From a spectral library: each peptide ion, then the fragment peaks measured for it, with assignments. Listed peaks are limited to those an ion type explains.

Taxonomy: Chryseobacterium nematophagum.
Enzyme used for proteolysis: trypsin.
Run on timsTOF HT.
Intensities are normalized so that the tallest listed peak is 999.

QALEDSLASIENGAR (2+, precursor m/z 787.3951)
296.158 33 b3-NH3
313.189 60 b3
417.225 53 y4
425.203 52 b4-NH3
442.230 46 b4
539.255 53 b5-H2O
540.231 34 b5-NH3
546.262 109 y5
627.259 49 b6-NH3
644.287 73 b6
659.349 112 y6
739.369 35 b7-H2O
740.342 43 b7-NH3
746.381 424 y7
811.389 52 b8-NH3
817.420 610 y8
828.410 75 b8
930.500 117 y9
1017.530 130 y10
1132.562 82 y11
1261.601 133 y12
1357.649 36 y13-NH3
1374.690 29 y13
1573.783 999 precursor
Confidence in the match: high, 99%

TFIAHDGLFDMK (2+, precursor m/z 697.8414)
362.205 150 b3
393.179 329 y3
423.195 162 int. HDGL
540.248 162 y4
570.299 508 b5
573.788 203 y10²⁺
667.310 156 b6-H2O
685.331 493 b6
710.352 999 y6
825.378 745 y7
855.443 342 b8
962.440 824 y8
1033.479 894 y9
1117.522 412 b10
1146.546 279 y10
Confidence in the match: high, 99%

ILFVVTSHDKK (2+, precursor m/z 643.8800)
227.178 78 b2
275.206 39 y2
346.212 34 int. FVV
374.245 86 b3
381.188 95 int. HDK
390.233 61 y3
407.727 38 y7²⁺
441.177 19 int. TSHD
473.316 55 b4
527.291 91 y4
530.783 26 y9²⁺
596.320 30 y5-H2O
614.323 173 y5
697.369 25 y6-H2O
715.376 475 y6
796.423 80 y7-H2O
814.442 999 y7
913.513 414 y8
1012.548 75 b9
1042.575 42 y9-H2O
1060.582 997 y9
1173.662 455 y10
1286.752 674 precursor
Confidence in the match: high, 99%

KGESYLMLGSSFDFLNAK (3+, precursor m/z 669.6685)
506.249 92 y9-NH3²⁺
565.256 77 b5
592.344 330 y5
660.332 64 b6-H2O
678.348 699 b6
707.368 471 y6
791.378 87 b7-H2O
809.389 999 b7
854.438 433 y7
894.479 130 a8
922.473 204 b8
923.455 84 y8-H2O
923.476 231 b8 isotope
941.480 94 y8
979.487 166 b9
1028.501 125 y9
1066.525 212 b10
1085.529 480 y10
Confidence in the match: high, 99%